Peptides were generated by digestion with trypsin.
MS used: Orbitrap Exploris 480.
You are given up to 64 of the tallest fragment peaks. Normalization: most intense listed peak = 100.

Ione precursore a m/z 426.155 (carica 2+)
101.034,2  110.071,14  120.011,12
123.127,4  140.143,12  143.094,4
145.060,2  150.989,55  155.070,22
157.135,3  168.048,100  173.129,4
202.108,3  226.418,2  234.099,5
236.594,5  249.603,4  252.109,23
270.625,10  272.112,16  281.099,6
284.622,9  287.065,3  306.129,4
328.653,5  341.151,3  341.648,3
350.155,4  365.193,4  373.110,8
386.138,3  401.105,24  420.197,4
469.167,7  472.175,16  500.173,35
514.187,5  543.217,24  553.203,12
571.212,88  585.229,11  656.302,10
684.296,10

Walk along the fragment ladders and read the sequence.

Neutral mass 850.295 Da (precursor m/z 426.155, 2+).

b ions read from the N-terminal end; the starting point is a proton (1.007):
b ion 252.109: +251.102 = tentatively H + N, order unknown
b ion 401.105: +148.996 = C(+45.99)
b ion 500.173: +99.068 = V
b ion 571.212: +71.039 = A
b ion 684.296: +113.084 = L/I
How far from the last b ion to MH+ minus water? 149.00 = C(+45.99)

The steps fix <gap 251.102>C(mmts)VALC(mmts), where a mass stands for residues that they leave open. L = Leu or Ile.

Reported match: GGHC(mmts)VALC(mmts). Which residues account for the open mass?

GGH accounts for the 251.102 gap (calc. 251.102).
Calculated mass 850.296 Da; observed 850.295 Da.

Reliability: 98%
Peak identities: 571.212 (b6), 500.173 (b5), 543.217 (a6), 401.105 (b4), 252.109 (b3), 110.071 (imm. H), 553.203 (b6-H2O), 684.296 (b7), 656.302 (a7), 373.110 (a4), 281.099 (y2), 234.099 (b3-H2O)